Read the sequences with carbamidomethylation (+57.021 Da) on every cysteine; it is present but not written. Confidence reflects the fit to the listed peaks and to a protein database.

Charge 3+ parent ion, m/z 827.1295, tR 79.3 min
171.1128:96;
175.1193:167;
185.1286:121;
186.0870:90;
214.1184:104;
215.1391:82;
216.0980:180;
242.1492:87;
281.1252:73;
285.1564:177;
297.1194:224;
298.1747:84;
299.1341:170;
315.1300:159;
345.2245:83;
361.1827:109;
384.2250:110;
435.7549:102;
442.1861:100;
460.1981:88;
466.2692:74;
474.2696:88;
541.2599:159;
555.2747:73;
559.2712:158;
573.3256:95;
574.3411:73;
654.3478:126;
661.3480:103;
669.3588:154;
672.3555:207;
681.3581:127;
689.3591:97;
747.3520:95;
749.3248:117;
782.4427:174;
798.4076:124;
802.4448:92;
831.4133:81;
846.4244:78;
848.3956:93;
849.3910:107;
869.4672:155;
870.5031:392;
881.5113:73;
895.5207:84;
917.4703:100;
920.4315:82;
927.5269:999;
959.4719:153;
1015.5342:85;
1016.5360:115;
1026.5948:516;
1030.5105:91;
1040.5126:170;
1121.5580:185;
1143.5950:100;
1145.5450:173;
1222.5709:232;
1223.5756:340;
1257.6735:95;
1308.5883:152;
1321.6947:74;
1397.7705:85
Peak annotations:
- 171.1128: b2
- 175.1193: y1
- 285.1564: internal GNL
- 298.1747: internal PVT
- 361.1827: y3
- 384.2250: internal GNLV
- 435.7549: y8^2
- 460.1981: b5
- 474.2696: y4
- 541.2599: b6-H2O
- 559.2712: b6
- 654.3478: b7-H2O
- 672.3555: b7
- 870.5031: y8
- 895.5207: y18-H2O^2
- 927.5269: y9
- 1026.5948: y10
- 1397.7705: y14
Top candidate: VADSSVIPVTISGNLVGPSIVIGER
How sure: high, 99%
Could also be: none
Modified residues: none
Calculated monoisotopic mass: 2478.3694 Da
Error: -1.1 ppm
Bond coverage: 11 of 24
Protein match: Glucose-methanol-choline oxidoreductase N-terminal domain-containing protein (PSYICH_LOCUS8790, A0A9P0GFY0)
Protein positions: 578-602
Taxon: Psylliodes chrysocephalus
Observed mass: 2478.367 Da
Order not fixed by the main ion series: V1-A2, D3-S5, P8-I11, S12-L15, P18-V21, G23-E24

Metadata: Biological source: Psylliodes chrysocephalus. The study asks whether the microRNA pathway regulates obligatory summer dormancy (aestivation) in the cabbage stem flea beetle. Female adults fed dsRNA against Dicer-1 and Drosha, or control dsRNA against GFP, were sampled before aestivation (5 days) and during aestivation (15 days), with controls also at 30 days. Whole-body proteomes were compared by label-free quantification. Conditions of this sample: material: whole body, adult females (pool of 4). Enzyme used for proteolysis: trypsin. Instrument = Q Exactive; fragmentation = HCD.